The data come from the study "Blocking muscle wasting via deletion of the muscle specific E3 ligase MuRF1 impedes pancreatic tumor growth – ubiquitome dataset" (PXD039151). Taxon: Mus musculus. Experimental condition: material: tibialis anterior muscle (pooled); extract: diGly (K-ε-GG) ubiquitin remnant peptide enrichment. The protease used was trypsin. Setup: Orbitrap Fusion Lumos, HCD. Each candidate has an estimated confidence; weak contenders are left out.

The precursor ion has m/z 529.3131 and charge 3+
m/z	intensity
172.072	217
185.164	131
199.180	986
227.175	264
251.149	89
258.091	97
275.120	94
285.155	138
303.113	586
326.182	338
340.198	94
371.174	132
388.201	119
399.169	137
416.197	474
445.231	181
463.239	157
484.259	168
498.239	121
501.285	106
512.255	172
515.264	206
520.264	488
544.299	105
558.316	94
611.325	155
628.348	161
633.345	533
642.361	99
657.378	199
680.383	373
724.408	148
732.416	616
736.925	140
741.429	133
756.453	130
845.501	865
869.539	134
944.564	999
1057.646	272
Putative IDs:
- LLGNMIVIVLGHHLG [confident, 99%]
Explained intensity: 78%
Backbone bonds with an ion: 10 of 14
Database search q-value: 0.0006
Neutral mass: 1584.917 Da
Cleavage: one end was not made by the enzyme
Order taken from the database: G3-M5, H13-G15
Identified fragments:
172.072	217	internal GN
185.164	131	unknown
199.180	986	a2
227.175	264	b2
251.149	89	internal HL
258.091	97	unknown
275.120	94	unknown
285.155	138	internal LGN
303.113	586	internal GNM
326.182	338	y3
340.198	94	unknown
371.174	132	unknown
388.201	119	unknown
399.169	137	unknown
416.197	474	internal LGNM
445.231	181	y4-H2O
463.239	157	y4
484.259	168	unknown
498.239	121	unknown
501.285	106	unknown
512.255	172	b5-NH3
515.264	206	unknown
520.264	488	y5
544.299	105	unknown
558.316	94	unknown
611.325	155	unknown
628.348	161	unknown
633.345	533	y6
642.361	99	b6
657.378	199	unknown
680.383	373	y13^2+
724.408	148	b7-NH3
732.416	616	y7
736.925	140	y14^2+
741.429	133	b7
756.453	130	unknown
845.501	865	y8
869.539	134	unknown
944.564	999	y9
1057.646	272	y10